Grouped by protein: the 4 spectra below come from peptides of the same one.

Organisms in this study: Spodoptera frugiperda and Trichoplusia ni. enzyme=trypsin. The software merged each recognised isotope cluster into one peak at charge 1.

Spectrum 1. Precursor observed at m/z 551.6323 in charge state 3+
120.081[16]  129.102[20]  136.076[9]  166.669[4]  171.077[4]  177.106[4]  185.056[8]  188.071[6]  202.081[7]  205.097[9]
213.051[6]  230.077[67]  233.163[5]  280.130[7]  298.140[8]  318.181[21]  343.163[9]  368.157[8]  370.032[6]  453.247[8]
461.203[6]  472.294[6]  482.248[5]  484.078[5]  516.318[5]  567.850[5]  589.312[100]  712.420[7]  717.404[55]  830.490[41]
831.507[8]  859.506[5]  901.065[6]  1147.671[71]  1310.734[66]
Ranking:
- DNIYGFILKPMVSR	firm
Identified fragments: 120.08 = imm(F), 136.08 = imm(Y), 202.08 = a2, 205.10 = int. GF, 213.05 = b2-NH3, 230.08 = b2, 318.18 = int. GFI, 343.16 = b3, 472.29 = y8^2, 589.31 = y5, 712.42 = y12^2, 717.40 = y6, 830.49 = y7, 1147.67 = y10, 1310.73 = y11

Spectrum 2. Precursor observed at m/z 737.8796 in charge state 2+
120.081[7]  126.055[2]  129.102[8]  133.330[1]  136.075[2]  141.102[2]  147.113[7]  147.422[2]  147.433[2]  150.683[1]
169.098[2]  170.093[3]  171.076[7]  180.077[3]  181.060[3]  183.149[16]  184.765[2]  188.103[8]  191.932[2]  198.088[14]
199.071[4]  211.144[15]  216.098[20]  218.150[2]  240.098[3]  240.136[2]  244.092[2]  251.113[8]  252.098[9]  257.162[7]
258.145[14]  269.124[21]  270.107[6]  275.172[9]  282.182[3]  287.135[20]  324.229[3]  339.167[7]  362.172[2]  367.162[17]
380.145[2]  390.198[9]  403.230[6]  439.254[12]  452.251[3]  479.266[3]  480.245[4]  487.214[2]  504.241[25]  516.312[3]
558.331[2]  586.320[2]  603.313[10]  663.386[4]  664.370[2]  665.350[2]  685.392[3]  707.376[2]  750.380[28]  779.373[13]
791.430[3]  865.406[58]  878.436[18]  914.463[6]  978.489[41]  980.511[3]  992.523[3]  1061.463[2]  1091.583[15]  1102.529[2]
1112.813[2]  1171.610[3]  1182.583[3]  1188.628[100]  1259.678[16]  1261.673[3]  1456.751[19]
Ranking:
- QSAPLIDFVNDQK	firm
Identified fragments: 120.08 = imm(F), 129.10 = y1-H2O, 141.10 = int. AP-CO, 147.11 = y1, 169.10 = int. AP, 183.15 = int. PL-CO, 188.10 = a2, 198.09 = b2-H2O, 199.07 = b2-NH3, 211.14 = int. PL, 216.10 = b2, 244.09 = int. DQ, 257.16 = y2-H2O, 258.15 = y2-NH3, 269.12 = b3-H2O, 270.11 = b3-NH3, 275.17 = y2, 282.18 = int. APL, 287.14 = b3, 324.23 = int. PLI, 362.17 = int. DFV, 367.16 = b4-NH3, 390.20 = y3, 439.25 = int. PLID, 479.27 = b5-H2O, 480.25 = b5-NH3, 487.21 = y4-NH3, 504.24 = y4, 603.31 = y5, 685.39 = int. PLIDFV, 707.38 = b7-H2O, 750.38 = y6, 865.41 = y7, 978.49 = y8, 1091.58 = y9, 1171.61 = y10-NH3, 1182.58 = b11-H2O, 1188.63 = y10, 1259.68 = y11

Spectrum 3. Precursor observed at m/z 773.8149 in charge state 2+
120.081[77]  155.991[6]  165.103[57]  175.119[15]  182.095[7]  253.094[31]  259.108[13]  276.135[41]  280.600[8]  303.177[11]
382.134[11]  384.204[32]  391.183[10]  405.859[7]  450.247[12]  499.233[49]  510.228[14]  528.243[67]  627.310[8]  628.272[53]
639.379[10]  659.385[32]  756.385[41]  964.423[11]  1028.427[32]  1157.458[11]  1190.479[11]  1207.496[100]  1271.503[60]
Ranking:
- FQNEDDNSM[Oxidation]FQR	firm
Identified fragments: 120.08 = imm(F), 175.12 = y1, 259.11 = b2-NH3, 276.14 = b2, 303.18 = y2, 450.25 = y3, 1157.46 = y9, 1207.50 = y10-CH4SO, 1271.50 = y10

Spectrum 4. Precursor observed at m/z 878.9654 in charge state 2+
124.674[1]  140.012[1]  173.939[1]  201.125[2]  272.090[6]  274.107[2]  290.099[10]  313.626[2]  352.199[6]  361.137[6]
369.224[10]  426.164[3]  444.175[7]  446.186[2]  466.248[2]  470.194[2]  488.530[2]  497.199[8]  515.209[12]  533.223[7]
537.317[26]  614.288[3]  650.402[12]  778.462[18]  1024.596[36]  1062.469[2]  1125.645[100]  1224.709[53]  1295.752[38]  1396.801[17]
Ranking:
- SSDATAVTFVQLPAPPR	firm
Identified fragments: 201.13 = int. VT, 272.09 = b3-H2O, 290.10 = b3, 352.20 = y3-NH3, 361.14 = b4, 369.22 = y3, 444.18 = b5-H2O, 515.21 = b6-H2O, 533.22 = b6, 537.32 = y5, 650.40 = y6, 778.46 = y7, 1024.60 = y9, 1125.65 = y10, 1224.71 = y11, 1295.75 = y12, 1396.80 = y13

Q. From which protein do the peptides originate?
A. Solute carrier family 12 member 9 (LOC113496262, A0A7E5VSC7, Trichoplusia ni).

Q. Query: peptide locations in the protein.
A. DNIYGFILKPMVSR (398-411), QSAPLIDFVNDQK (567-579), FQNEDDNSMFQR (850-861), SSDATAVTFVQLPAPPR (878-894).

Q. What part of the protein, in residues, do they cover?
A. Of the 936 residues in the protein, the peptides cover 56, or 6%.